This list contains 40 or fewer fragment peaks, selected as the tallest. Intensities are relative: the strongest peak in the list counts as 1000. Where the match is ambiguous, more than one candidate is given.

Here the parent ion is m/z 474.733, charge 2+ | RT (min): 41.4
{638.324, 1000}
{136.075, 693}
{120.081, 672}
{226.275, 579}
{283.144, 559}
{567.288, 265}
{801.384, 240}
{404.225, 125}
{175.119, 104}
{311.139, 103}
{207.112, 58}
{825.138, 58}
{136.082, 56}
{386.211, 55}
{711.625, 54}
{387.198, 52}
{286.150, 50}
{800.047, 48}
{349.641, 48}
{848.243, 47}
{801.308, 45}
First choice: FYAYTQR (almost certain)
Mods: none | Elemental formula: C45H61N11O12 | Backbone bonds with an ion: 5 of 6 | From protein: AAA+ ATPase domain-containing protein (CHLRE_13g568400v5, A0A2K3CZG9) | Location: 89-95 | Taxon: Chlamydomonas reinhardtii | Order not shown by the fragments: T5-Q6
Peaks accounted for:
{638.324, 1000} <y5>
{136.075, 693} <imm Y>
{120.081, 672} <imm F>
{226.275, 579} <?>
{283.144, 559} <a2>
{567.288, 265} <y4>
{801.384, 240} <y6>
{404.225, 125} <y3>
{175.119, 104} <y1>
{311.139, 103} <b2>
{207.112, 58} <?>
{825.138, 58} <?>
{136.082, 56} <?>
{386.211, 55} <y3-H2O>
{711.625, 54} <?>
{387.198, 52} <y3-NH3>
{286.150, 50} <y2-NH3>
{800.047, 48} <?>
{349.641, 48} <?>
{848.243, 47} <?>
{801.308, 45} <?>

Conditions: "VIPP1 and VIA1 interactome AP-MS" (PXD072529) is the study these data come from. Species in the dataset: Synechocystis sp. PCC 6803 and Chlamydomonas reinhardtii. Peptides were generated by digestion with trypsin. Fragmentation technique: HCD.